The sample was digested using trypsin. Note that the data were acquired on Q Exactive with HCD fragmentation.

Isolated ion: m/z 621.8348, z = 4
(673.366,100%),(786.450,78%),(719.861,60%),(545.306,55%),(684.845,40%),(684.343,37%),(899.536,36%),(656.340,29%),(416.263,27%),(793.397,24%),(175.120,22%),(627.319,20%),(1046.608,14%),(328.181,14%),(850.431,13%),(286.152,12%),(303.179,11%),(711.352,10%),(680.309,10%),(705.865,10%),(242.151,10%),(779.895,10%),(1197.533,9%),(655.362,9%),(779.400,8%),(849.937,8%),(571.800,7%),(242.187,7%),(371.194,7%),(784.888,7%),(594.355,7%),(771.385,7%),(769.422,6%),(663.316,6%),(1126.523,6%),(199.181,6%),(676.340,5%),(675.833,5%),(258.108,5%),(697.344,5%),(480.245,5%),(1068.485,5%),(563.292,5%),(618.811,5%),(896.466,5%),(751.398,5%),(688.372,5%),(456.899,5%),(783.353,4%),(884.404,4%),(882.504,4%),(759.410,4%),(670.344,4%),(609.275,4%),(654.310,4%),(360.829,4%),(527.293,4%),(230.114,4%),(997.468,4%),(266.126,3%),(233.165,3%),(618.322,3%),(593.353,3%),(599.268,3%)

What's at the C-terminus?
Arginine (R)

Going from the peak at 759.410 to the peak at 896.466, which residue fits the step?
The residue matching the gap of 137.056 is histidine (H), residue mass 137.059.

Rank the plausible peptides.
IKESMVAHQTQNAFLLQEIQR
Certainty: almost certain

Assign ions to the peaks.
175.120  y1
303.179  y2
416.263  y3
545.306  y4
673.366  y5
786.450  y6
899.536  y7
1046.608  y8
242.187  b2
688.372  b6
759.410  b7
896.466  b8
563.292  b10^2+
627.319  b11^2+
684.343  b12^2+
719.861  b13^2+
480.245  b13^3+
793.397  b14^2+
849.937  b15^2+
286.152  y2-NH3
527.293  y4-H2O
656.340  y5-NH3
328.181  y5-H2O^2+
769.422  y6-NH3
882.504  y7-NH3
618.322  b11-H2O^2+
618.811  b11-NH3^2+
675.833  b12-NH3^2+
711.352  b13-NH3^2+
784.888  b14-NH3^2+
230.114  internal-QT
242.151  internal-LQ
258.108  internal-QE
266.126  internal-HQ
371.194  internal-LQE
676.340  b12-NH3^2+ isotope
684.845  b12^2+ isotope